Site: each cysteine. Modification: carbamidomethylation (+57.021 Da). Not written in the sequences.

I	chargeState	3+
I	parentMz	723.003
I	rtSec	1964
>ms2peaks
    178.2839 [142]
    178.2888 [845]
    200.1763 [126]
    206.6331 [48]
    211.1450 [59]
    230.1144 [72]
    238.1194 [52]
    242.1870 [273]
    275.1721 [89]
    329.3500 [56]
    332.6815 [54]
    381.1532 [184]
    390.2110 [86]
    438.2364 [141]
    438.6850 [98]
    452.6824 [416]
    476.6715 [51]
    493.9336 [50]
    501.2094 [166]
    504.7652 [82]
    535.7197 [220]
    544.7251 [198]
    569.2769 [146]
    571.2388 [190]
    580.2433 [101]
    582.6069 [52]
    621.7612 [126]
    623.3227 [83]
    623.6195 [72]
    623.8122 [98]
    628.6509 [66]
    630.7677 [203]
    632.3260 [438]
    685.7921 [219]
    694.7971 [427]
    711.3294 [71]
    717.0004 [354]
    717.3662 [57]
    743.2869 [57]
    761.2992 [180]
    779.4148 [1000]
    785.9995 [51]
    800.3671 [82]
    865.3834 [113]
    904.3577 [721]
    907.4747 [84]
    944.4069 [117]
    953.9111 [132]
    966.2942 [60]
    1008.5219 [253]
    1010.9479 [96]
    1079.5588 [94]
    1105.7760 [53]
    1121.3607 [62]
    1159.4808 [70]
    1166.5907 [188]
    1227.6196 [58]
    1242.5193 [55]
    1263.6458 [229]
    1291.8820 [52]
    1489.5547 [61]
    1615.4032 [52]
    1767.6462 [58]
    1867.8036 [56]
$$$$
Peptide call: HGHNEADE(+14.02)PSATQPLMYQK
Assignment confidence: good
Modified residues: methylation on E8
Share of listed intensity explained: 71%
Backbone bonds with an ion: 11 of 18
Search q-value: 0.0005
Protein match: 2-oxoglutarate dehydrogenase E1 component (sucA, P0AFG5)
Residues: 458-476
Assignments: 779.41 y6, 904.36 b8, 632.33 y11^2+, 694.80 b13^2+, 452.68 b8^2+, 717.00 prec-H2O^3+, 1008.52 y8, 1263.65 y11, 535.72 b10-H2O^2+, 685.79 b13-H2O^2+, 630.77 b12^2+, 544.73 b10^2+, 571.24 b11-H2O^2+, 1166.59 y10, 381.15 b7^2+, 761.30 b7, 501.21 b9^2+, 569.28 y4, 438.24 y3, 621.76 b12-H2O^2+, 865.38 b16^2+, 580.24 b11^2+, 623.81 y11-NH3^2+, 1010.95 b18^2+, 1079.56 y9, 275.17 y2, 390.21 y6^2+, 907.47 y7, 623.32 y11-H2O^2+, 504.77 y8^2+, 230.11 int TQ, 1159.48 b11, 211.15 int PL, 743.29 b7-H2O, 1242.52 b12-H2O

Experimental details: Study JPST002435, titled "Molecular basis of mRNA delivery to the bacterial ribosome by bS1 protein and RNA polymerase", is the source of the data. The biological material was derived from Escherichia coli. Sample conditions: fraction: peptide SEC fraction 9. Enzyme: trypsin. Spectra from Orbitrap Fusion Lumos, fragmentation method HCD.